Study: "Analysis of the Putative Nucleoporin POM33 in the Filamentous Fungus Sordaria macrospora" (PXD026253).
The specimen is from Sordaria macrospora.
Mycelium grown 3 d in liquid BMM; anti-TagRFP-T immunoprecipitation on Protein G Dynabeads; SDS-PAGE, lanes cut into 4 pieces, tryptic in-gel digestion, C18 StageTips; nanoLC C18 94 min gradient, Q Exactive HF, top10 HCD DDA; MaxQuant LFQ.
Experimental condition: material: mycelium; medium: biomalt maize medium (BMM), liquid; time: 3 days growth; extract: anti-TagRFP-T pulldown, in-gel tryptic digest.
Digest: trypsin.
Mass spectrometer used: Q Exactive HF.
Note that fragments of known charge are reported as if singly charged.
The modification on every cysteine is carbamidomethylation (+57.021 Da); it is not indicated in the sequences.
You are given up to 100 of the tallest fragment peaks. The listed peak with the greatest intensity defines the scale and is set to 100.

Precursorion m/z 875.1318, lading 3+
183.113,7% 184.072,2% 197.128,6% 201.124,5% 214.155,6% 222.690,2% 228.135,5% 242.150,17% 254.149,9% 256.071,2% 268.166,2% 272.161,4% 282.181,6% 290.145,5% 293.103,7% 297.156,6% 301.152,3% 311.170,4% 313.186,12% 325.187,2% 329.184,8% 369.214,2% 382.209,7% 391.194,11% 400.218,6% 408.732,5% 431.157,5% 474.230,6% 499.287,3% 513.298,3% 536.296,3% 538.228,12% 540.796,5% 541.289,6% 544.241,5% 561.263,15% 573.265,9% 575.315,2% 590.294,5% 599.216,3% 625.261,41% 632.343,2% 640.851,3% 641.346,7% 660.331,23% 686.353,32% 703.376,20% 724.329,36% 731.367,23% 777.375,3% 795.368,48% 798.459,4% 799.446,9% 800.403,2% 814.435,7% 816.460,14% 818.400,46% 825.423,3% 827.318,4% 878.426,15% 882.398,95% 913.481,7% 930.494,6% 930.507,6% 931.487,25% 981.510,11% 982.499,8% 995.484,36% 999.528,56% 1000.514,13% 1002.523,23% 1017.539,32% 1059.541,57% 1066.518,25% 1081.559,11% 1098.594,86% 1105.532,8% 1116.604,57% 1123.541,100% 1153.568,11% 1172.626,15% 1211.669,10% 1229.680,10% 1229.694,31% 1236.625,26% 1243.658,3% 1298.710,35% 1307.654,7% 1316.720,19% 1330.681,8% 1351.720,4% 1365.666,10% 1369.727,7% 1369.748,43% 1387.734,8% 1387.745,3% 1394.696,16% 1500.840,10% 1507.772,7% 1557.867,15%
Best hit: QLAYNILNSVISAIGALSAVSM(+15.99)TDR - very high, 99%
Calculated monoisotopic mass: 2622.3687 Da; Error: +1.9 ppm; Share of listed intensity explained: 84%; Backbone bonds with an ion: 21 of 24; Organism: Sordaria macrospora; Order not fixed by the main ion series: Q1-L2, Y4-N5, D24-R25
Fragment ions: internal IS-H2O at 183.11, internal IS at 201.12, a2 at 214.16, internal NI at 228.14, b2 at 242.15, internal ISA-H2O at 254.15, internal ISA at 272.16, y2 at 290.15, internal NSV at 301.15, b3 at 313.19, internal SAIG at 329.18, y3 at 391.19, y4-CH4SO at 474.23, y4 at 538.23, y5-CH4SO at 561.26, b5-NH3 at 573.27, b5 at 590.29, y5 at 625.26, y6-CH4SO at 660.33, b6-NH3 at 686.35, b6 at 703.38, y6 at 724.33, y7-CH4SO at 731.37, y7 at 795.37, b7 at 816.46, y8-CH4SO at 818.40, y8 at 882.40, b8-NH3 at 913.48, b8 at 930.51, y9-CH4SO at 931.49, y9 at 995.48, b9-H2O at 999.53, b9-NH3 at 1000.51, y10-CH4SO at 1002.52, b9 at 1017.54, y11-CH4SO at 1059.54, y10 at 1066.52, b10-H2O at 1098.59, y11-H2O at 1105.53, b10 at 1116.60, y11 at 1123.54, y12-CH4SO at 1172.63, b11-H2O at 1211.67, b11 at 1229.69, y12 at 1236.63, y13-CH4SO at 1243.66, b12-H2O at 1298.71, y13 at 1307.65, b12 at 1316.72, b13-H2O at 1369.75, b13 at 1387.75, y14 at 1394.70, b14 at 1500.84, y15 at 1507.77, b15 at 1557.87